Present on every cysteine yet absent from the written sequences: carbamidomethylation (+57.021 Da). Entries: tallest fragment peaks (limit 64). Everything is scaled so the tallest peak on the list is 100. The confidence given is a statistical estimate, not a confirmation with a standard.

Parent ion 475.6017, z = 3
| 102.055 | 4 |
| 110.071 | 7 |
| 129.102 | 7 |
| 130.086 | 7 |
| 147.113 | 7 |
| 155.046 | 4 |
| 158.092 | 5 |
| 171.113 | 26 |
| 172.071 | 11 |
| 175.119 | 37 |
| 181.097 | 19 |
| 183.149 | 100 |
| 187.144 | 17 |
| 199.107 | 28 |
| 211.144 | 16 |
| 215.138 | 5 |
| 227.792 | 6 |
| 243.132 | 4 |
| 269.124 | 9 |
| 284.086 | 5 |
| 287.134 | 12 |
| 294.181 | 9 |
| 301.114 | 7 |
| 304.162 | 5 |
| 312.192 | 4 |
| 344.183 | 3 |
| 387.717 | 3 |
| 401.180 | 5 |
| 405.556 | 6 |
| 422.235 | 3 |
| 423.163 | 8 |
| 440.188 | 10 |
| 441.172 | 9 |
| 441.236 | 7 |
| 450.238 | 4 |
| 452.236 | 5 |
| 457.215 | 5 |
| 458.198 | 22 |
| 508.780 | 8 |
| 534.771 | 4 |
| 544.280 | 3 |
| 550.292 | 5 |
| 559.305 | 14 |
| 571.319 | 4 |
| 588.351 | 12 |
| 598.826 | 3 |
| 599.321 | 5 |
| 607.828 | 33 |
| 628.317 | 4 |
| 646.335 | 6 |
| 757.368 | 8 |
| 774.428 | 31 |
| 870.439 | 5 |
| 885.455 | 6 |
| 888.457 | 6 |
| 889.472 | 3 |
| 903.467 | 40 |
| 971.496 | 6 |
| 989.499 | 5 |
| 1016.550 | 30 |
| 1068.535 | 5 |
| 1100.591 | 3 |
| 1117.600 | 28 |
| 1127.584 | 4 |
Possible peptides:
1. PLPTIEWLRGDK (99%)
Mods: none | Elemental formula: C66H105N17O18 | Calculated mass: 1423.7823 Da | Source protein: Titin (Ttn, A2ASS6) | Order not fixed by the main ion series: P1-L2, L8-D11
Peak annotations:
102.055 → imm E
129.102 → y1-H2O
130.086 → y1-NH3
147.113 → y1
171.113 → internal PT-CO
181.097 → internal PT-H2O
183.149 → a2
187.144 → internal TI-CO
199.107 → internal PT
211.144 → b2
215.138 → internal TI
243.132 → internal IE
294.181 → internal LPT-H2O
312.192 → internal LPT
344.183 → internal TIE
387.717 → y6++
405.556 → y10+++
441.236 → internal PTIE
452.236 → y7++
508.780 → y8++
550.292 → y9-H2O++
559.305 → y9++
571.319 → y5-NH3
588.351 → y5
598.826 → y10-H2O++
599.321 → y10-NH3++
607.828 → y10++
774.428 → y6
885.455 → y7-H2O
903.467 → y7
1016.550 → y8
1117.600 → y9

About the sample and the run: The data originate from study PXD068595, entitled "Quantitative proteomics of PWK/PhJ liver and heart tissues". The sample comes from Mus musculus. The sample: strain: PWK/PhJ; material: heart. Peptides were generated by digestion with trypsin. Recorded with HCD fragmentation (instrument: Orbitrap Exploris 480).